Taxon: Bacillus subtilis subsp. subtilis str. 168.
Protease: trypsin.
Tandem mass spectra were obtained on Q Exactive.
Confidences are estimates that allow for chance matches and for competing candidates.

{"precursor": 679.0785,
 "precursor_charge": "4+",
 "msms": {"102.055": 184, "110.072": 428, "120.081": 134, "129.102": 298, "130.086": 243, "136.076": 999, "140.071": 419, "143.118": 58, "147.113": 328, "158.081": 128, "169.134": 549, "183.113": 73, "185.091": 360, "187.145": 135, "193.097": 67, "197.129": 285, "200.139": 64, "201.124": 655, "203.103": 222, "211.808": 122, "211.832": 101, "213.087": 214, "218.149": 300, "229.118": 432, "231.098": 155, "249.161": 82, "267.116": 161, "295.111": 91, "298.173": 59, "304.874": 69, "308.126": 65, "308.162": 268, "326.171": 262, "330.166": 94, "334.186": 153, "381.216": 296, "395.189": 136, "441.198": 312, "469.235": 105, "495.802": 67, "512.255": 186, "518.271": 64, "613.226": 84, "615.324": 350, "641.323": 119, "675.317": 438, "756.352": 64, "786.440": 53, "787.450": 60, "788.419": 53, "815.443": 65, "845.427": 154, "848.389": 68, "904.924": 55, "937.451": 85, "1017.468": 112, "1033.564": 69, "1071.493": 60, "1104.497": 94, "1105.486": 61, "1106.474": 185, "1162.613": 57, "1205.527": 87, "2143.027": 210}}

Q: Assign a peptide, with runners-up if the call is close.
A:
* ETIDIPVHLHTHDTSGN[+0.9840]GIYMYAK [0.95]

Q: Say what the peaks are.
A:
a1	102.06
immonium H	110.07
y1-H2O	129.10
y1-NH3	130.09
immonium Y	136.08
y1	147.11
int PV-CO	169.13
int PV	197.13
y2-H2O	200.14
y2-NH3	201.12
a2	203.10
b2-H2O	213.09
y2	218.15
int ID	229.12
b2	231.10
int YM-CO	267.12
int YM	295.11
b3-H2O	326.17
int TID	330.17
int PVH	334.19
y3	381.22
b4-H2O	441.20
y4	512.26
y5	675.32
y7	845.43
y15^2+	848.39
y16^2+	904.92
y9	1017.47
y19^2+	1071.49
y10	1104.50
y11	1205.53